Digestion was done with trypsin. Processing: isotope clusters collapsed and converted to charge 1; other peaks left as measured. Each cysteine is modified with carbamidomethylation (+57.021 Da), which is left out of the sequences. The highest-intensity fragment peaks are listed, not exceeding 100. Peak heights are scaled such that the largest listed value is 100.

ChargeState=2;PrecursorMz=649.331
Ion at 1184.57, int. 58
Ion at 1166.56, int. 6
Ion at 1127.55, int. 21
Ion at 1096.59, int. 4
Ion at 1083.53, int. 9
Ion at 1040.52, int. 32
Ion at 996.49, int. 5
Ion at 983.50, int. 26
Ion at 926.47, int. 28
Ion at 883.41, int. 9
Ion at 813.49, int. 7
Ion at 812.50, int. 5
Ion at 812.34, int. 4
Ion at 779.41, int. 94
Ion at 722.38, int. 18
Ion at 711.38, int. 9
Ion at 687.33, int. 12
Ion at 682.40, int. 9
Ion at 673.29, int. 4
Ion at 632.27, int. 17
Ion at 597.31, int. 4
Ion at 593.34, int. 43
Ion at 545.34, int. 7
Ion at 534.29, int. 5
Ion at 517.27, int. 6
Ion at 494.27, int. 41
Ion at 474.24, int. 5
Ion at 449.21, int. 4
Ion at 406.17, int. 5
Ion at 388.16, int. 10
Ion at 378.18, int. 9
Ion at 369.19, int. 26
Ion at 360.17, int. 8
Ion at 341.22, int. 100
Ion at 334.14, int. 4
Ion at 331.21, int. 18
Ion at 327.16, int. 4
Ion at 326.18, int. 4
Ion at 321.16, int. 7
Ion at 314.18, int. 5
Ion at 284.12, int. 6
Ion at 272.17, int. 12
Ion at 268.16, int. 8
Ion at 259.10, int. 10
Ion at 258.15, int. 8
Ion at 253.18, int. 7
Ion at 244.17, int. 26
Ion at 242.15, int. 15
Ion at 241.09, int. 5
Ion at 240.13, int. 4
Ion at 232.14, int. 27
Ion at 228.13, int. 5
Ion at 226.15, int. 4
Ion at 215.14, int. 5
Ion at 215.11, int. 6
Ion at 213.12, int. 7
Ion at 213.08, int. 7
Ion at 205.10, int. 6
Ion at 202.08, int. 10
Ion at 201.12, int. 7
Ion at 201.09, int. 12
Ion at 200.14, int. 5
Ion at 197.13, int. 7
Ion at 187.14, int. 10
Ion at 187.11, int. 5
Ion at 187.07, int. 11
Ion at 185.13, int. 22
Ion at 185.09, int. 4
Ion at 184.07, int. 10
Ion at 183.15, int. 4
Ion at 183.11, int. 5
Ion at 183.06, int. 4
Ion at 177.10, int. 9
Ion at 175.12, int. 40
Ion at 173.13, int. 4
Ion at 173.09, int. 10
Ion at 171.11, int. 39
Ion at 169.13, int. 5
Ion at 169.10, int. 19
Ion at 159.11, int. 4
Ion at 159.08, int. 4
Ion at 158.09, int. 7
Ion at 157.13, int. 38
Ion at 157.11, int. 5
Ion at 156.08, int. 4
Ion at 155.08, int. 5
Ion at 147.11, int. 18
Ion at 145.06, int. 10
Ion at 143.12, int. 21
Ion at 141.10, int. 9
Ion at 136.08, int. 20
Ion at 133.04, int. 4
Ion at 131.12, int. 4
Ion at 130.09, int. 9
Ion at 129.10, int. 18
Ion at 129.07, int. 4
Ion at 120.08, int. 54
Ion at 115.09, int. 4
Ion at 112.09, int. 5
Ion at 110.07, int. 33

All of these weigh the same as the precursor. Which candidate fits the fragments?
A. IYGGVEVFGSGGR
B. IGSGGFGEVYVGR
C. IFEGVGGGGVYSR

B - IGSGGFGEVYVGR.

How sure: 0.99
Labelled peaks: 112.09 (imm. R-NH3), 120.08 (imm. F), 136.08 (imm. Y), 143.12 (a2), 145.06 (GS internal), 157.11 (y1-H2O), 158.09 (y1-NH3), 159.08 (GE-CO internal), 171.11 (b2), 175.12 (y1), 177.10 (GF-CO internal), 184.07 (GSG-H2O internal), 187.07 (GE internal), 202.08 (GSG internal), 205.10 (GF internal), 215.11 (y2-NH3), 232.14 (y2), 240.13 (b3-H2O), 258.15 (b3), 259.10 (GSGG internal), 314.18 (y3-NH3), 331.21 (y3), 334.14 (FGE internal), 449.21 (GEVY internal), 494.27 (y4), 593.34 (y5), 722.38 (y6), 779.41 (y7), 926.47 (y8), 983.50 (y9), 1040.52 (y10), 1127.55 (y11), 1166.56 (y12-H2O), 1184.57 (y12)